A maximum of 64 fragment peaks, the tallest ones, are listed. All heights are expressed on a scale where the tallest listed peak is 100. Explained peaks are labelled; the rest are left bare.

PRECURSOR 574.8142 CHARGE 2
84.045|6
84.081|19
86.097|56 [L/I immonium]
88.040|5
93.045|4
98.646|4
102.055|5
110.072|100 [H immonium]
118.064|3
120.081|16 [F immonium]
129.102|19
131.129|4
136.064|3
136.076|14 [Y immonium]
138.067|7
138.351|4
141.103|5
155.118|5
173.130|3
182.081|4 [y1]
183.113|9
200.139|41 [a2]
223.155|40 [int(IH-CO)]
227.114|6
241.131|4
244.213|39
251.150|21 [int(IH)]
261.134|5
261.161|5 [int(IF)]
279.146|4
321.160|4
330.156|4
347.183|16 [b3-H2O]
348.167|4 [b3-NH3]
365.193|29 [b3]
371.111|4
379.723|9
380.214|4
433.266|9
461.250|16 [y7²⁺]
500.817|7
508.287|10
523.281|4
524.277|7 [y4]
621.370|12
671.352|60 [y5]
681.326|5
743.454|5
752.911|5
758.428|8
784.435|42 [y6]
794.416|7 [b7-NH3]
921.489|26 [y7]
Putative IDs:
1. NIHIFVSRY 99%
Modified residues: none
Molecular formula: C54H81N15O13
Monoisotopic mass: 1147.6138 Da
Precursor mass error: +0.0 ppm
Explained intensity: 67%
Backbone bonds with an ion: 5 of 8
Protein's organism: Homo sapiens
Precursor neutral mass: 1147.614 Da
Order not shown by the fragments: N1-I2, V6-R8

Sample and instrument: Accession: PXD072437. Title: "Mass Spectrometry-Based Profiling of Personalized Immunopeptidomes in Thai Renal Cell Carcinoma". Source organism: Homo sapiens. The sample: material: kidney tumour tissue; clinical group: renal cell carcinoma; extract: HLA class I immunopeptides (W6/32 immunoprecipitation); fraction: 4. These are peptides measured without any protease digest. Data acquired on Q Exactive HF.